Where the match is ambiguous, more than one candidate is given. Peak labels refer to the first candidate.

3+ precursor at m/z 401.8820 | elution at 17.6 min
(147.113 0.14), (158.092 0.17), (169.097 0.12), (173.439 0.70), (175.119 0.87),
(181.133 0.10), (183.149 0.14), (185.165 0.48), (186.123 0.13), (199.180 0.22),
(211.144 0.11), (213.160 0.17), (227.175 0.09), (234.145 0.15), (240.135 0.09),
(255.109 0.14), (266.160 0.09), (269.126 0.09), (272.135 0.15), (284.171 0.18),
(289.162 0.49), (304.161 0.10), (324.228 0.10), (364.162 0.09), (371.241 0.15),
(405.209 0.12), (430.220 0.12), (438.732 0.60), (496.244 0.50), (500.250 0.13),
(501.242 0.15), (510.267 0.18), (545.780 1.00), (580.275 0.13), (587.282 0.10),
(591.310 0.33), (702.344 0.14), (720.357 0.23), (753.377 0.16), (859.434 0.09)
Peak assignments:
158.09	y1-NH3
175.12	y1
185.17	a2
213.16	b2
272.14	internal DR
304.16	y2
405.21	y3
430.22	y7-NH3++
438.73	y7++
496.24	y8++
500.25	internal VDRE
545.78	y9++
591.31	y5
702.34	y6-H2O
720.36	y6
859.43	y7-NH3
Shortlist:
1. IVDRESVTER	99%
Calculated mass: 1202.6255 Da; Error: -1.1 ppm; Bonds covered: 8 of 9; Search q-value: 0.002; Organism: Clostridioides difficile; Order not fixed by the main ion series: S6-V7

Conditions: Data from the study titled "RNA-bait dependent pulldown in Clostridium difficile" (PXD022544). The sample originates from Clostridioides difficile 630. Sample conditions: strain: 630; material: cell lysate; extract: RNA-bait pull-down eluate (streptavidin beads). Proteolysis: trypsin. Measured on Orbitrap Fusion (HCD).